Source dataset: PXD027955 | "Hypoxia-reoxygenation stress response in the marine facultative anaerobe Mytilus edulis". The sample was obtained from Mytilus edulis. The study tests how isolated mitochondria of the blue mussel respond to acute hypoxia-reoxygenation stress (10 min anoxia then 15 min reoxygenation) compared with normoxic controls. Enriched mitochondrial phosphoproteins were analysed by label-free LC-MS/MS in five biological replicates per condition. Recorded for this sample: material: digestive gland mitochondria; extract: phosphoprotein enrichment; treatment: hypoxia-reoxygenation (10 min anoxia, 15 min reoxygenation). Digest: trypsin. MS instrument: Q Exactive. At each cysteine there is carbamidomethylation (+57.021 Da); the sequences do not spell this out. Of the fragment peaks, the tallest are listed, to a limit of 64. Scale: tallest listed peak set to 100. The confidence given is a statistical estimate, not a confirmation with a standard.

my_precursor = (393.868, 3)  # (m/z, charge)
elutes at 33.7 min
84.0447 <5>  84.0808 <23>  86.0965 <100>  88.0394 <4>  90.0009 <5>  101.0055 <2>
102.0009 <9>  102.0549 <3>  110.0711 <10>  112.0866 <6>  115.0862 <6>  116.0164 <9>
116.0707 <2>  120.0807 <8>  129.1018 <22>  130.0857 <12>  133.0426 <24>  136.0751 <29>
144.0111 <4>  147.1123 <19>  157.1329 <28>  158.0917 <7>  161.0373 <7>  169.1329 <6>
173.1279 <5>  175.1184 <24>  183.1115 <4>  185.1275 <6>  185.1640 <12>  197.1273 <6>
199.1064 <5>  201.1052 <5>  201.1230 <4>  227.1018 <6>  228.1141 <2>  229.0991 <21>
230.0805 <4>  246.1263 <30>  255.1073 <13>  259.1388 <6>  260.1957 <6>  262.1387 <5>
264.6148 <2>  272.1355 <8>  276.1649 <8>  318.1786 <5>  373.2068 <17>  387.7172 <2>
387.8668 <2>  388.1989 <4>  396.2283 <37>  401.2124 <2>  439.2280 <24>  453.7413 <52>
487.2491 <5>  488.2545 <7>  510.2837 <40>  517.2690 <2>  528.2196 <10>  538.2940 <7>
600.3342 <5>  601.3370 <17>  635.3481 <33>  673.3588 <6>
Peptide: CLDRPVYTR (0.99)
Mods: only the fixed ones
Chemical formula: C50H82N16O15S
Residues whose order the peaks leave open: none
Ion assignments:
imm. L/I	86.0965
imm. D	88.0394
imm. R-NH3	112.0866
a1	133.0426
imm. Y	136.0751
y1-NH3	158.0917
PV-CO internal	169.1329
y1	175.1184
PV internal	197.1273
a2	246.1263
y2-NH3	259.1388
b4-NH3++	264.6148
DR internal	272.1355
y2	276.1649
y5++	318.1786
y6-NH3++	387.7172
parent-H2O+++	387.8668
y6++	396.2283
y3	439.2280
y7++	453.7413
y8++	510.2837
b4-NH3	528.2196
y4	538.2940
y5	635.3481